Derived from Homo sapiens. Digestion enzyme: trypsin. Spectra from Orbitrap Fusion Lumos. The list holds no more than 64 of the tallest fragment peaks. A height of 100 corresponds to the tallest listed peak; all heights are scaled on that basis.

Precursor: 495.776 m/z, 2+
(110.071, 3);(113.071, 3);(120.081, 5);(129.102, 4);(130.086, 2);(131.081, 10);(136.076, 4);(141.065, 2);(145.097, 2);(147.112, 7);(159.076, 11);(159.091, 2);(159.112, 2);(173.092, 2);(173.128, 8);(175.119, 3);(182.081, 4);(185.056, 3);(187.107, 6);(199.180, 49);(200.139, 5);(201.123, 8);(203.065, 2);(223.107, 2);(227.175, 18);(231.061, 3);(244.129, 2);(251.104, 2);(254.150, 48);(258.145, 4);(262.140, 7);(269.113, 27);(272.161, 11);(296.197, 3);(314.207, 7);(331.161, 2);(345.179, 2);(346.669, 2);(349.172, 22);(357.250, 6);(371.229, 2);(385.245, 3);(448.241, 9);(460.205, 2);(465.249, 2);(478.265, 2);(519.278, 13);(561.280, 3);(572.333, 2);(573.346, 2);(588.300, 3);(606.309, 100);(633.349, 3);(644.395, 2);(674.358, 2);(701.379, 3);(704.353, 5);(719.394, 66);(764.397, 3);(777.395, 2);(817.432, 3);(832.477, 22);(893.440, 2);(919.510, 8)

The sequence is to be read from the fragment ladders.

Neutral mass 989.537 Da (precursor m/z 495.776, 2+).

y series from the C-terminal end, starting value H2O + H+ (19.018):
y1 147.112: +128.094 = K
y2 262.140: +115.028 = D
y3 349.172: +87.032 = S
y4 448.241: +99.069 = V
y5 519.278: +71.037 = A
y6 606.309: +87.031 = S
y7 719.394: +113.085 = L/I
y8 832.477: +113.083 = L/I
y9 919.510: +87.033 = S
Beyond the last y ion, up to the whole peptide (MH+): 71.03 = A

b-ion ladder, read starting at the N-terminus, from a single proton (1.007):
b2 159.076: +158.069 = a gap consistent with A + S, or G + T
b3 272.161: +113.085 = L/I
b4 385.245: +113.084 = L/I

The peptide assignment is ASLISAVSDK, for which the calculated mass is 989.539 Da. These steps cannot tell L from I.

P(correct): 99%
What each peak is: 129.102 -> y1-18; 130.086 -> y1-17; 131.081 -> a2; 141.065 -> b2-18; 147.112 -> y1; 159.076 -> b2; 159.112 -> VS-28 internal; 173.128 -> SL-28 internal; 185.056 -> SD-18 internal; 187.107 -> VS internal; 199.180 -> LI-28 internal; 201.123 -> SL internal; 203.065 -> SD internal; 227.175 -> LI internal; 244.129 -> y2-18; 254.150 -> b3-18; 258.145 -> SAV internal; 262.140 -> y2; 272.161 -> b3; 296.197 -> SLI-18 internal; 314.207 -> SLI internal; 331.161 -> y3-18; 345.179 -> SAVS internal; 349.172 -> y3; 357.250 -> a4; 371.229 -> ISAV internal; 385.245 -> b4; 448.241 -> y4; 519.278 -> y5; 588.300 -> y6-18; 606.309 -> y6; 701.379 -> y7-18; 719.394 -> y7; 832.477 -> y8; 919.510 -> y9